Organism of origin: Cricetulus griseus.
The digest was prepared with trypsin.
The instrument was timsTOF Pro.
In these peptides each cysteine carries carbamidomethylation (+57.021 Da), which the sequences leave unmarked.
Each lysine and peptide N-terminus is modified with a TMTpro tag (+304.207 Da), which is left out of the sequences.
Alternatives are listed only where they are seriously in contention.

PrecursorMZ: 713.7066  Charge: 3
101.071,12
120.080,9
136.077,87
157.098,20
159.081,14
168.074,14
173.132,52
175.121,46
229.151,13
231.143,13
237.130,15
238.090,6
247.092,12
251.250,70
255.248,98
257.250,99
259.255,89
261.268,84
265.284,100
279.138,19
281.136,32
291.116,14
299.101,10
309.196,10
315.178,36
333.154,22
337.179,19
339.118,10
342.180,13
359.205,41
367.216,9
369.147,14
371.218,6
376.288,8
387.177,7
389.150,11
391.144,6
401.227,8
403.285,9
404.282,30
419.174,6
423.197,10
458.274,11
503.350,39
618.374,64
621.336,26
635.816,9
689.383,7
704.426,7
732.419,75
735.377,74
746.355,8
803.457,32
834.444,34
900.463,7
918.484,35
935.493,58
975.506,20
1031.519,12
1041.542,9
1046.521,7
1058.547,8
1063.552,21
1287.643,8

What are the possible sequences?
1. VVDNADGTQTVNYVPSR	0.99

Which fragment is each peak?
Imm-Y	136.077
b4	732.419
y6	735.377
b3	618.374
y8	935.493
y1	175.121
y3	359.205
b2	503.350
b6	918.484
y7	834.444
b5	803.457
b1	404.282
y5	621.336
y9	1063.552
b7	975.506
y3-NH3	342.180
Imm-Q	101.071
y4	458.274
a1	376.288
b10-H2O	1287.643
b8-H2O	1058.547
a4	704.426
y9-NH3	1046.521

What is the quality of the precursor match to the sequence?
The theoretical value, m/z 713.7049, yields a relative error of +2.4 ppm.

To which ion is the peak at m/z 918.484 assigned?
The peak at m/z 918.484 is the ion b6, which here means the first 6 residues (VVDNAD), charge 1+.

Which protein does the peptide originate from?
Filamin, alpha (Flna, A0A8C2LZW1), residues 1499 to 1515 (not unique: other genes encoding it, 2).